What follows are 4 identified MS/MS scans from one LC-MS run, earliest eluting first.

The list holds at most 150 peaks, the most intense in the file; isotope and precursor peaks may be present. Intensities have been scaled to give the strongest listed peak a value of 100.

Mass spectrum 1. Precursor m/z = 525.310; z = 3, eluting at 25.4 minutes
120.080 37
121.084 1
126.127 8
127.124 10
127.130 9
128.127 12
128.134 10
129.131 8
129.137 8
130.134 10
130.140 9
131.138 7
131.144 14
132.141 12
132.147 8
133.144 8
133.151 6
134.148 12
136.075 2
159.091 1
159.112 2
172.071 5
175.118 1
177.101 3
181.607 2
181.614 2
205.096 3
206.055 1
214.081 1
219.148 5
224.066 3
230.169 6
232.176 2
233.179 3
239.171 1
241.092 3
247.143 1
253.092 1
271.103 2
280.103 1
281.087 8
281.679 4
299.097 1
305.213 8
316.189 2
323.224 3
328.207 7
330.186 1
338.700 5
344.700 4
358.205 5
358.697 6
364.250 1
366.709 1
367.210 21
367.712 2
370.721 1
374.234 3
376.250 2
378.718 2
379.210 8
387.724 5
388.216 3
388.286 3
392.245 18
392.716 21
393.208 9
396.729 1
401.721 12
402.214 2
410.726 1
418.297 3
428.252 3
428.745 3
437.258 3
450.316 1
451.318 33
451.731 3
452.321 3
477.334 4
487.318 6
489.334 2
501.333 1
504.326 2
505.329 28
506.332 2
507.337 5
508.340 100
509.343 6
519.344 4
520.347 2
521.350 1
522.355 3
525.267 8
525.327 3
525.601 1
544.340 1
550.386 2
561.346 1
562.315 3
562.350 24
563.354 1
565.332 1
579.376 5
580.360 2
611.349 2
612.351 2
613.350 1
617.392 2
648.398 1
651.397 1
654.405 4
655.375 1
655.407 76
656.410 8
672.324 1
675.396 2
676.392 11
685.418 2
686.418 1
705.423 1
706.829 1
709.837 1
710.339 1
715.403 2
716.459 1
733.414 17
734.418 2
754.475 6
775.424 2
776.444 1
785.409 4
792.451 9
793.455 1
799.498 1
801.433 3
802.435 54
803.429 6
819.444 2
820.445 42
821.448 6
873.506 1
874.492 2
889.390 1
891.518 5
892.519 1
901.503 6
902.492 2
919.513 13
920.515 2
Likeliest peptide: (tmtpro)-SIGNGSVFGK(tmtpro)
Est. probability: 99%
PTMs: a TMTpro tag on the N-terminus and a TMTpro tag on K10; Explained intensity: 72%; Species: Homo sapiens; Termini: one end was not made by the enzyme
Peak identities: F immonium 120.080, F immonium iso1 121.084, tag reporter 126.127, tag reporter 127.124, tag reporter 127.130, tag reporter 128.127, tag reporter 128.134, tag reporter 129.131, tag reporter 129.137, tag reporter 130.134, tag reporter 130.140, tag reporter 131.138, tag reporter 131.144, tag reporter 132.141, tag reporter 132.147, tag reporter 133.144, tag reporter 133.151, tag reporter 134.148, internal GN 172.071, internal FG-CO 177.101, internal FG 205.096, internal VF-CO 219.148, internal VF 247.143, cleaved tag 305.213, y3++ 328.207, a1 364.250, b1 392.245, y1 451.318, y1 iso1 452.321, a2 477.334, b2-H2O 487.318, b2 505.329, b2 iso1 506.332, y2 508.340, y2 iso1 509.343, b3-H2O 544.340, b3 562.350, b3 iso1 563.354, a4 648.398, y3 655.407, y3 iso1 656.410, b4 676.392, a5 705.423, b5-H2O 715.403, b5 733.414, b5 iso1 734.418, y4 754.475, a6 792.451, a6 iso1 793.455, b6-H2O 802.435, b6 820.445, b6 iso1 821.448, a7 891.518, a7 iso1 892.519, b7-H2O 901.503, b7-NH3 902.492, b7 919.513, b7 iso1 920.515

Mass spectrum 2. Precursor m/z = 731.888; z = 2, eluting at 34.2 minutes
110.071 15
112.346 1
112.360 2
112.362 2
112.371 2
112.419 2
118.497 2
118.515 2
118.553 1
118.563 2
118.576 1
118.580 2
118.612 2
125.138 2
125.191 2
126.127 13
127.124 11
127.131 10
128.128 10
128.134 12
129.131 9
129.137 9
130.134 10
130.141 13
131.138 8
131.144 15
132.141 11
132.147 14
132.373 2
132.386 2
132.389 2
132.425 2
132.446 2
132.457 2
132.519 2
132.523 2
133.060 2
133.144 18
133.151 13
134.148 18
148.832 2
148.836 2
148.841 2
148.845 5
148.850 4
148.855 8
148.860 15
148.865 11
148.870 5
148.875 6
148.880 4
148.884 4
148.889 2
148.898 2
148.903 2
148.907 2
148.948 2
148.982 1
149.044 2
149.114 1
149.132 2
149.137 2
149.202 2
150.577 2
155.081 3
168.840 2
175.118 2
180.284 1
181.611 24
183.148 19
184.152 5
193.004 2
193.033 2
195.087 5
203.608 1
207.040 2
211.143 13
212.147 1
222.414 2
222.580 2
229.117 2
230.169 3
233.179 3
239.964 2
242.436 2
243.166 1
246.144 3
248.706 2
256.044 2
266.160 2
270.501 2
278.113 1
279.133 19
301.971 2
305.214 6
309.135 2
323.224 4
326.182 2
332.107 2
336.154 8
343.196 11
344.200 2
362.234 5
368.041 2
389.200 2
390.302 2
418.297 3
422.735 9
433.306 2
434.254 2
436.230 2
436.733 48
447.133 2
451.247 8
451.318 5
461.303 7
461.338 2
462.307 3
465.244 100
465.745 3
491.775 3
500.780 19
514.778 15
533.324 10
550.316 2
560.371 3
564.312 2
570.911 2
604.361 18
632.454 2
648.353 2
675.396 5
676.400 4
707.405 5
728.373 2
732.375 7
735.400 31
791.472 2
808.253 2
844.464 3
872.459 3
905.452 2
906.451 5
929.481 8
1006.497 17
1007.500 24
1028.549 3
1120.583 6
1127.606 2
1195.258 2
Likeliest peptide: (tmtpro)-IDAMHGVVGPY
Est. probability: 99%
PTMs: a TMTpro tag on the N-terminus; Explained intensity: 55%; Species: Homo sapiens; Termini: one end was not made by the enzyme
Peak identities: H immonium 110.071, tag reporter 126.127, tag reporter 127.124, tag reporter 127.131, tag reporter 128.128, tag reporter 128.134, tag reporter 129.131, tag reporter 129.137, tag reporter 130.134, tag reporter 130.141, tag reporter 131.138, tag reporter 131.144, tag reporter 132.141, tag reporter 132.147, tag reporter 133.144, tag reporter 133.151, tag reporter 134.148, internal GP 155.081, internal HG 195.087, y2 279.133, cleaved tag 305.214, y3 336.154, a1 390.302, b1 418.297, b5++ 436.733, b6++ 465.244, b6++ iso1 465.745, b7++ 514.778, b2 533.324, b8++ 564.312, b3 604.361, a4 707.405, y7 728.373, b4 735.400, a5 844.464, b5 872.459, b6 929.481, b7 1028.549, b8 1127.606

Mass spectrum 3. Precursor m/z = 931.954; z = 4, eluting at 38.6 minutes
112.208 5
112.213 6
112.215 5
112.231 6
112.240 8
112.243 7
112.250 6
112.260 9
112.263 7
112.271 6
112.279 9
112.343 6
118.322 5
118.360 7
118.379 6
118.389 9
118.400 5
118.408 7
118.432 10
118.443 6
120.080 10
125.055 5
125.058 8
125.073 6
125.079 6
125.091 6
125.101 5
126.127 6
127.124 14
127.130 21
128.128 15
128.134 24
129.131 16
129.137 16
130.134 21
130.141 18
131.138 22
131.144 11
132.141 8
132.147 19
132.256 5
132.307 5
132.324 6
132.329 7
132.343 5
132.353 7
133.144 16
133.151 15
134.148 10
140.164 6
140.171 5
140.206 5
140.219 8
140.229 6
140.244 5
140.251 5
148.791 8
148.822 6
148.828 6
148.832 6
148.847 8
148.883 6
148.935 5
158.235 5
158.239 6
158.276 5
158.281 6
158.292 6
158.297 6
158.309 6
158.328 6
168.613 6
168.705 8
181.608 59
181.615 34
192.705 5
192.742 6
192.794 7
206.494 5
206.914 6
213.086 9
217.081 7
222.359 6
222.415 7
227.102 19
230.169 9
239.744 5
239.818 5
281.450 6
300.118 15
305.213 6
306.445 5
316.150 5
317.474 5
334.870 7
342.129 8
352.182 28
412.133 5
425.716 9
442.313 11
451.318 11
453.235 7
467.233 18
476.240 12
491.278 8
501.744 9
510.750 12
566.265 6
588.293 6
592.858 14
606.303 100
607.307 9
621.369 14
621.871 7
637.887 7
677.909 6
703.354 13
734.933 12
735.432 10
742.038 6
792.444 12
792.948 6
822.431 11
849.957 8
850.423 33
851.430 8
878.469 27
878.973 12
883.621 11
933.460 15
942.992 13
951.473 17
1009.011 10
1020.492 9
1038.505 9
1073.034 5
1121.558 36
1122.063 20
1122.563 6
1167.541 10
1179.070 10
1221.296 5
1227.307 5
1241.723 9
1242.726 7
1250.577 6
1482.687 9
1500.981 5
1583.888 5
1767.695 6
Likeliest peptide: (tmtpro)-GEDPFTSETVDPEMEGDDNLGGEDK(tmtpro)K(tmtpro) with an M+1 precursor
Est. probability: 99%
PTMs: a TMTpro tag on the N-terminus, a TMTpro tag on K25 and a TMTpro tag on K26; Explained intensity: 54%; Species: Homo sapiens
Peak identities: F immonium 120.080, tag reporter 126.127, tag reporter 127.124, tag reporter 127.130, tag reporter 128.128, tag reporter 128.134, tag reporter 129.131, tag reporter 129.137, tag reporter 130.134, tag reporter 130.141, tag reporter 131.138, tag reporter 131.144, tag reporter 132.141, tag reporter 132.147, tag reporter 133.144, tag reporter 133.151, tag reporter 134.148, internal DP 213.086, internal SE 217.081, internal PE 227.102, cleaved tag 305.213, internal TVD 316.150, internal EDP 342.129, y2++ 442.313, y1 451.318, b2 491.278, b3-H2O 588.293, y5++ 592.858, b3 606.303, b3 iso1 607.307, y6++ 621.369, y6++ iso1 621.871, y7++ 677.909, b4 703.354, y8++ 734.933, y8++ iso1 735.432, y9++ 792.444, y9++ iso1 792.948, a5 822.431, y10++ 849.957, b5 850.423, b5 iso1 851.430, y11++ 878.469, y11++ iso1 878.973, y2 883.621, y12++ 942.992, b6 951.473, b7-H2O 1020.492, b7 1038.505, y14++ 1073.034, y15++ 1121.558, y15++ iso1 1122.063, y15++ iso2 1122.563, b8 1167.541, y16++ 1179.070, y6 1241.723, y6 iso1 1242.726, b9-H2O 1250.577, b11 1482.687, y9 1583.888

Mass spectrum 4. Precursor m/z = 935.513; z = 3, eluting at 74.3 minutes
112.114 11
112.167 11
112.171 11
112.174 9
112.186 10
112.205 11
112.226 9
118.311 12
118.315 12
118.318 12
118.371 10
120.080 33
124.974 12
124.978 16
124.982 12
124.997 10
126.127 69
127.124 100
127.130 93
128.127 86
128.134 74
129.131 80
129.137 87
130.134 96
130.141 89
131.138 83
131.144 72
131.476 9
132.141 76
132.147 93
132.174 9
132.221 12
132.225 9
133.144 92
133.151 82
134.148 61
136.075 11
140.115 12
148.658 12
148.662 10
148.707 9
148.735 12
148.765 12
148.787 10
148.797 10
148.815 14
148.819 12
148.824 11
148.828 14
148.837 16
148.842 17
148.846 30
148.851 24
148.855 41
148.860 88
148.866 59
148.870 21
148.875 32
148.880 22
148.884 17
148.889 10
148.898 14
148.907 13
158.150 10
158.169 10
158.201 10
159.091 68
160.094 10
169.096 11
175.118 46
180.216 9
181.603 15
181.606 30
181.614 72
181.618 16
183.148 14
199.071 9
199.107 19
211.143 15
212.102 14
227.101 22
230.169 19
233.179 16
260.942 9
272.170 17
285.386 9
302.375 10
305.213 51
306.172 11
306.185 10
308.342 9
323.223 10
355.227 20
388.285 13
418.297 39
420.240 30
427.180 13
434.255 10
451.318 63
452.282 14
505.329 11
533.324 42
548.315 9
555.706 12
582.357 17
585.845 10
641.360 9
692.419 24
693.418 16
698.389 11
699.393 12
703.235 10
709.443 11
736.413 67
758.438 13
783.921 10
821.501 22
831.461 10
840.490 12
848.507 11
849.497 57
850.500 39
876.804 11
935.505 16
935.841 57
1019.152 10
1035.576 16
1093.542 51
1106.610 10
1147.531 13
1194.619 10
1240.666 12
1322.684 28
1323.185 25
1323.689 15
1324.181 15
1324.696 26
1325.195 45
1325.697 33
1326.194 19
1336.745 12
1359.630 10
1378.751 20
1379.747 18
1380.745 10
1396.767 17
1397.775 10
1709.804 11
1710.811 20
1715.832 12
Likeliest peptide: (tmtpro)-LSSSGIWANTSPEAELFPALRPR with an M+1 precursor
Est. probability: 85%
Other contenders: (tmtpro)-LSSSGIWAN(deam)TSPEAELFPALRPR (5%)
PTMs: a TMTpro tag on the N-terminus; Explained intensity: 51%; Species: Homo sapiens
Peak identities for the first candidate: F immonium 120.080, tag reporter 126.127, tag reporter 127.124, tag reporter 127.130, tag reporter 128.127, tag reporter 128.134, tag reporter 129.131, tag reporter 129.137, tag reporter 130.134, tag reporter 130.141, tag reporter 131.138, tag reporter 131.144, tag reporter 132.141, tag reporter 132.147, tag reporter 133.144, tag reporter 133.151, tag reporter 134.148, W immonium 159.091, W immonium iso1 160.094, y1 175.118, y2 272.170, cleaved tag 305.213, y6++ 355.227, b1 418.297, internal PEAE 427.180, b2 505.329, y6-NH3 692.419, y6-NH3 iso1 693.418, y12++ 698.389, y6 709.443, b5 736.413, y14-NH3++ 783.921, a6 821.501, b6 849.497, b6 iso1 850.500, b7 1035.576, b8 1106.610, y12-NH3 1378.751, y12-NH3 iso1 1379.747, y12-NH3 iso2 1380.745

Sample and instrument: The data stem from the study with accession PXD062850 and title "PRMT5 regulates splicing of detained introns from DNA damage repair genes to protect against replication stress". organism=Homo sapiens. The enzyme used for digestion was trypsin. Measured on Orbitrap Eclipse (HCD).